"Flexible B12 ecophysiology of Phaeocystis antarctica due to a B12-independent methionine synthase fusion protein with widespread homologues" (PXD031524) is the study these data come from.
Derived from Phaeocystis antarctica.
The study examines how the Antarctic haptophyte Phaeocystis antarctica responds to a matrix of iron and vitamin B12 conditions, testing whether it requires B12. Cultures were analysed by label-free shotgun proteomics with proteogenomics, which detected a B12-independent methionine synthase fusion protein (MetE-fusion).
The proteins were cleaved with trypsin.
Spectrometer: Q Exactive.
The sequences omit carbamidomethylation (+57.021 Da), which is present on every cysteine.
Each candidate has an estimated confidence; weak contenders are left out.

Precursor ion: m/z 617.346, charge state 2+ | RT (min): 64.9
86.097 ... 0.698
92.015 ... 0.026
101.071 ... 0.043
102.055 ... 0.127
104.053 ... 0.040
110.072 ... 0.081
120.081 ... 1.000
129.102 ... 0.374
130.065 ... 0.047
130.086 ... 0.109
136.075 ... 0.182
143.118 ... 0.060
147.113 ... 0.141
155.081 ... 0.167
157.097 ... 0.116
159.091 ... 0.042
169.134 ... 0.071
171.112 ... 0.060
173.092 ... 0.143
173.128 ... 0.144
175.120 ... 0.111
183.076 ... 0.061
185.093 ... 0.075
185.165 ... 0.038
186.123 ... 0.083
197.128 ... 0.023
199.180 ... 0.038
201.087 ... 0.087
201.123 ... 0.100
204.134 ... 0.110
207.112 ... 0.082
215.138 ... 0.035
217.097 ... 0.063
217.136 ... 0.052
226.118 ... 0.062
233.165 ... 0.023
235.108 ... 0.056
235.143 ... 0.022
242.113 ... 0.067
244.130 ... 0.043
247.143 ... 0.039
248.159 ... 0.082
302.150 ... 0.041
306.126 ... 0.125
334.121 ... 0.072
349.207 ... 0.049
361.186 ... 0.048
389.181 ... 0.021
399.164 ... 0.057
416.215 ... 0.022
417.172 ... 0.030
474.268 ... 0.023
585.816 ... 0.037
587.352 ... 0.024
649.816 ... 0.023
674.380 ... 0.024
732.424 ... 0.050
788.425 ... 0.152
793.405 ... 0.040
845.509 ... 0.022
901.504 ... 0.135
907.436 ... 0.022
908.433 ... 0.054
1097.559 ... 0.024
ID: SPGFITSNLIGK (0.99)
Modifications: none | Elemental formula: C56H92N14O17 | Explained intensity: 49% | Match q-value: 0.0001 | From protein: EF-hand domain-containing protein (PANT1444_LOCUS1744, A0A7S0HCV4) | Location: 319-330 | Neutral mass: 1232.677 Da
Ion assignments: 147.11: y1; 204.13: y2; 732.42: y7; 845.51: y8; 185.09: b2; 242.11: b3; 389.18: b4; 129.10: y1-H2O; 130.09: y1-NH3; 186.12: y2-H2O; 157.10: a2; 361.19: a4; 302.15: int(PGF); 416.22: int(ITSN); 86.10: Imm-L/I; 120.08: Imm-F
Probable co-eluting peptide: M(+15.99)WINSLGIER (2+), giving 175.12: y1; 334.12: b2; 474.27: y4; 587.35: y5; 674.38: y6; 788.43: y7; 901.50: y8